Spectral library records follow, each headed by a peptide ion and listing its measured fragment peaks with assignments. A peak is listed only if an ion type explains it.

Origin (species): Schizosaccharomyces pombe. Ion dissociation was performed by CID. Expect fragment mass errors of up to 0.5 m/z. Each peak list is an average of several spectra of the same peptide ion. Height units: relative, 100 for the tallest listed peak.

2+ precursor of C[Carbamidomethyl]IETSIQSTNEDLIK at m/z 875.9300
(403.30 7) b3
(486.20 7) b4-H2O
(488.40 13) y4
(504.20 8) b4
(617.40 8) y5
(686.30 33) b6-H2O
(687.30 13) b6-H2O iso1
(731.50 15) y6
(814.50 13) b7-H2O or y7-H2O
(832.30 54) y7 or b7
(919.50 100) y8
(1030.60 25) y9-NH3
(1047.50 63) y9
(1048.60 22) y9 iso1
(1160.80 19) y10
(1246.50 7) b11-NH3
(1247.70 25) y11
(1248.70 6) y11 iso1
(1263.40 9) b11
(1348.70 24) y12
(1349.70 9) y12 iso1
(1473.70 8) b13-H2O
(1474.70 9) b13-NH3
(1477.70 24) y13
(1478.60 7) y13 iso1
(1491.60 12) b13
(1492.70 8) b13 iso1
(1604.70 30) b14
(1605.70 12) b14 iso1
Conf.: firm

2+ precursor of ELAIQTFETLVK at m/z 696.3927
(314.20 7) b3
(409.20 17) b4-H2O
(427.20 7) b4
(460.40 13) y4
(537.40 6) b5-H2O
(539.90 8) y9^2
(555.40 6) b5
(575.30 5) y10^2
(589.40 18) y5
(638.40 12) b6-H2O
(656.40 5) b6
(687.40 22) parent-H2O^2
(736.40 24) y6
(737.50 6) y6 iso1
(837.40 61) y7
(838.40 9) y7 iso1
(914.40 5) b8-H2O
(932.40 4) b8
(947.50 14) y8-H2O
(965.50 100) y8
(966.50 18) y8 iso1
(1078.60 21) y9
(1079.40 5) y9 iso1
(1149.60 22) y10
(1150.60 6) y10 iso1
(1245.60 12) b11
(1246.50 5) b11 iso1
Conf.: firm

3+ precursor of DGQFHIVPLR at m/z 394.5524
(173.20 4) b2
(283.10 6) b3-H2O
(288.20 2) y2
(301.20 3) b3
(367.70 14) y6^2
(385.30 100) y3
(386.30 11) y3 iso1
(441.40 59) y7^2
(505.30 11) y8^2
(597.50 3) y5
(698.30 2) b6
Conf.: firm

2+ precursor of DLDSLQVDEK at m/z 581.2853
(201.10 22) a2
(229.10 15) b2
(258.20 5) y2-H2O
(276.10 8) y2
(344.30 11) b3
(391.30 29) y3
(413.10 5) b4-H2O
(431.20 8) b4
(467.40 6) y8^2
(490.20 27) y4
(491.30 6) y4 iso1
(516.30 5) a5
(526.20 18) b5-H2O
(544.40 26) b5
(572.10 92) parent-H2O^2
(600.40 7) y5-H2O
(618.30 52) y5
(619.40 13) y5 iso1
(672.30 14) b6
(673.20 6) b6 iso1
(731.40 19) y6
(732.40 8) y6 iso1
(754.30 4) b7-NH3
(771.40 26) b7
(772.50 8) b7 iso1
(818.50 35) y7
(819.40 7) y7 iso1
(886.40 10) b8
(933.50 100) y8
(934.50 27) y8 iso1
(1015.50 9) b9
(1016.40 5) b9 iso1
Conf.: firm